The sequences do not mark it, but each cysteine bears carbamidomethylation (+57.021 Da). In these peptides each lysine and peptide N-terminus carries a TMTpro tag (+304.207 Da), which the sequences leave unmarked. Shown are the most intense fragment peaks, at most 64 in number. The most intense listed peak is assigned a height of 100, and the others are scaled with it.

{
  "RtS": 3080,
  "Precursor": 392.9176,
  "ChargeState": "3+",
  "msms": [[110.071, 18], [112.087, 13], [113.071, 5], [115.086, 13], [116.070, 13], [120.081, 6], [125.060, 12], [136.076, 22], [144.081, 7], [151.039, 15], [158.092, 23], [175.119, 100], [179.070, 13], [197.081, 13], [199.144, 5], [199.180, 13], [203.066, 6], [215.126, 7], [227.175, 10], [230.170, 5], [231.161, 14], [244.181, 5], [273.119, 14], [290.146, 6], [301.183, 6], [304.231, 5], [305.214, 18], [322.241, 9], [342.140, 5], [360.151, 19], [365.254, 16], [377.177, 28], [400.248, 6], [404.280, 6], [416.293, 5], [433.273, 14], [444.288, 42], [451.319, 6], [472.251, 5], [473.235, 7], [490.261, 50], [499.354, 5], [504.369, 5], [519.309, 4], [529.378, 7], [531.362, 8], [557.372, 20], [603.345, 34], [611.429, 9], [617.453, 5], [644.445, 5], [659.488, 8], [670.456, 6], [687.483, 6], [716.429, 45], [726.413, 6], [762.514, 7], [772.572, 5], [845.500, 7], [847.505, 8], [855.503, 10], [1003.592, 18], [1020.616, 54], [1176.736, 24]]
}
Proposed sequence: RLIISDR (99%)
Modifications: only the fixed ones
Formula: C45[13C]7H94N14[15N]2O14
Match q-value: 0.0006
Assignments: 175.119 [y1] | 490.261 [y4] | 716.429 [y6] | 603.345 [y5] | 377.177 [y3] | 1176.736 [p] | 158.092 [y1-NH3] | 557.372 [b2-NH3] | 360.151 [y3-NH3] | 305.214 [intact tag] | 273.119 [y2-NH3] | 231.161 [b1(2+)] | 112.087 [imm. R-NH3] | 199.180 [int LI-CO] | 227.175 [int LI] | 659.488 [a3] | 473.235 [y4-NH3] | 687.483 [b3] | 203.066 [int SD] | 290.146 [y2] | 670.456 [b3-NH3] | 472.251 [y4-H2O]

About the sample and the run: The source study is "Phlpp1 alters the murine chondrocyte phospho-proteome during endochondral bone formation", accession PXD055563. The biological material was derived from Mus musculus. Sample conditions: material: chondrocytes; extract: total protein (unenriched); fraction: 10. The peptides come from proteins digested with trypsin. MS instrument: Orbitrap Fusion Lumos.